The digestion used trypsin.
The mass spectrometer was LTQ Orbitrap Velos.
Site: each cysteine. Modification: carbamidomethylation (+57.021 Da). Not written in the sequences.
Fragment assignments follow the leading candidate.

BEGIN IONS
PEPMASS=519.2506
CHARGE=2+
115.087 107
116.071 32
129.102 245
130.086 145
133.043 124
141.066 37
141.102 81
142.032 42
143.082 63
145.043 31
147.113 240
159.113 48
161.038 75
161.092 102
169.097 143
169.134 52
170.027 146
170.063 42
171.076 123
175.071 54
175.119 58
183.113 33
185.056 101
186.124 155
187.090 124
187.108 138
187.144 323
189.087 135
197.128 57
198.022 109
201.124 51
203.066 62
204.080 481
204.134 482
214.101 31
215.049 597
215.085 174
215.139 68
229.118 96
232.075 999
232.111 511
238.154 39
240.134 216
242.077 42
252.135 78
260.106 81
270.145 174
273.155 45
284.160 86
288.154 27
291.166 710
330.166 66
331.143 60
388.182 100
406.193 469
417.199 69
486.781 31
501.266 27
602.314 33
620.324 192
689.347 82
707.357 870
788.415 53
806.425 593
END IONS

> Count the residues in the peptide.
10 amino acid residues.

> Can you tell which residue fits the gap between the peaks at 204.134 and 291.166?
Measured gap 87.032 versus residue mass 87.032: a match to serine (S).

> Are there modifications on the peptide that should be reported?
No, nothing to report.

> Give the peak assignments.
  232.075 b2
  707.357 y7
  291.166 y3
  806.425 y8
  232.111 int. CV-CO
  204.134 y2
  204.080 a2
  406.193 y4
  187.144 int. TI-CO
  129.102 y1-H2O
  147.113 y1
  620.324 y6
  270.145 int. VST-H2O
  186.124 y2-H2O
  130.086 y1-NH3
  187.108 y2-NH3
  189.087 int. ST
  133.043 imm. C(cam)
  171.076 int. ST-H2O
  161.092 int. ST-CO
  185.056 int. DS-H2O
  388.182 y4-H2O
  229.118 int. ID
  689.347 y7-H2O
  260.106 int. CV
  417.199 int. STID
  215.139 int. TI
  330.166 int. TID
  203.066 int. DS
  331.143 b3
  197.128 int. TI-H2O
  175.071 int. DS-CO
  788.415 y8-H2O
  201.124 int. ID-CO
  273.155 y3-H2O
  602.314 y6-H2O
  288.154 int. VST
  501.266 y5-H2O

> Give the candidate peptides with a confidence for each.
ACVSTIDSGK - 0.99

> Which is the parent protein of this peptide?
Isocitrate dehydrogenase [NADP] (I1VYX6), residues 399 to 408; the same sequence is also encoded elsewhere (other genes: 2).

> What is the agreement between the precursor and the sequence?
The error is +0.7 ppm relative to the theoretical m/z of 519.2502.

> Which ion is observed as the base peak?
The m/z 232.075 peak is b2, meaning the first 2 residues (AC), charge 1+.